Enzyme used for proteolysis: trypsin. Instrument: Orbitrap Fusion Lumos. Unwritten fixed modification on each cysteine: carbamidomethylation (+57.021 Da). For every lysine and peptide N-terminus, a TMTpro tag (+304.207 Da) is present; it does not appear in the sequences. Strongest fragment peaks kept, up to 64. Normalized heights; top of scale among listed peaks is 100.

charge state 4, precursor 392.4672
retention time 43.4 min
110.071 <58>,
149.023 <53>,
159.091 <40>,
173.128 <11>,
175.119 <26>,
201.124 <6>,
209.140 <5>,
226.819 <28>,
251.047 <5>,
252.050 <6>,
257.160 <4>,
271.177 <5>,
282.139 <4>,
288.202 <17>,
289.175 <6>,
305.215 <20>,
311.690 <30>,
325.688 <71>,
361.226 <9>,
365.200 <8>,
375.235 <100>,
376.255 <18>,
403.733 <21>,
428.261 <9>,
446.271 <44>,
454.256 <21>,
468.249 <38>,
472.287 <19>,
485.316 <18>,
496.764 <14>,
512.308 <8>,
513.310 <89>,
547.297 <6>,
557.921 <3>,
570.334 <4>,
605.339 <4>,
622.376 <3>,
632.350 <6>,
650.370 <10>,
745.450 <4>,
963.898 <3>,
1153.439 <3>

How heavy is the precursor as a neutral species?
By the relation M = (m/z − 1.00728) × 4, M is 1565.840 Da.

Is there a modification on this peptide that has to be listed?
No.

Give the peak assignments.
175.119 y1+, 288.202 y2+, 375.235 y3+, 446.271 y4+, 632.350 y5+, 376.255 b1+, 513.310 b2+, 257.160 b2++, 650.370 b3+, 325.688 b3++, 403.733 b5++, 468.249 b6++, 271.177 y2-NH3+, 428.261 y4-H2O+, 485.316 a2+, 622.376 a3+, 173.128 int SL-CO, 201.124 int SL, 110.071 Imm-H, 159.091 Imm-W, 305.215 cleaved tag

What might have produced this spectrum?
AHHVGEWASLR
Est. probability: 99%

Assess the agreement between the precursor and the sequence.
Calculated m/z 392.4670 implies an error of +0.6 ppm.